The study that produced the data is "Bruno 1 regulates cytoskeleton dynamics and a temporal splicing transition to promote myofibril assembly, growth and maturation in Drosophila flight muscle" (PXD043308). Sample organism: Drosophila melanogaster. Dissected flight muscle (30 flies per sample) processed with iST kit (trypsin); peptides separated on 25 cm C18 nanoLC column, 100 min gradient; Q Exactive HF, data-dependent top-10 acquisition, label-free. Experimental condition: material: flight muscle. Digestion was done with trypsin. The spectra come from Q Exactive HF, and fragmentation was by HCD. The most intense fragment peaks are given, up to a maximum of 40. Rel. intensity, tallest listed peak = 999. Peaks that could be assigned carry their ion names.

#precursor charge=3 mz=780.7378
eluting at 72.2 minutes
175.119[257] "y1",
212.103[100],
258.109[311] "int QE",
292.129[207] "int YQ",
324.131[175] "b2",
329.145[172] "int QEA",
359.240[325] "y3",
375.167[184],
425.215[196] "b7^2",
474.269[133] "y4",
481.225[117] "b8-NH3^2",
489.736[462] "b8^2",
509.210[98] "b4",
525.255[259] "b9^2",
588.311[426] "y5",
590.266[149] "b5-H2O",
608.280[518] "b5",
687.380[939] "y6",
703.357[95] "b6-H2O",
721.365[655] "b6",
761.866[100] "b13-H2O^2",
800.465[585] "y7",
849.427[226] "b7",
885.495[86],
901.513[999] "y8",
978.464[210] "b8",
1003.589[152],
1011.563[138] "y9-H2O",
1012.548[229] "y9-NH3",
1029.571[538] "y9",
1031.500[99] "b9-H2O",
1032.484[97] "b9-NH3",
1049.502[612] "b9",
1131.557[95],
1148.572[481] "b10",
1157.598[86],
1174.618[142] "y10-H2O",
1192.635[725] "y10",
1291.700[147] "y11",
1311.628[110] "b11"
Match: EH(cam)ANVIQEAVYQTIVNDAIR
Chance of being right: 55%
Next best: E(cam)HANVIQEAVYQTIVNDAIR, 15%
Neutral mass: 2339.192 Da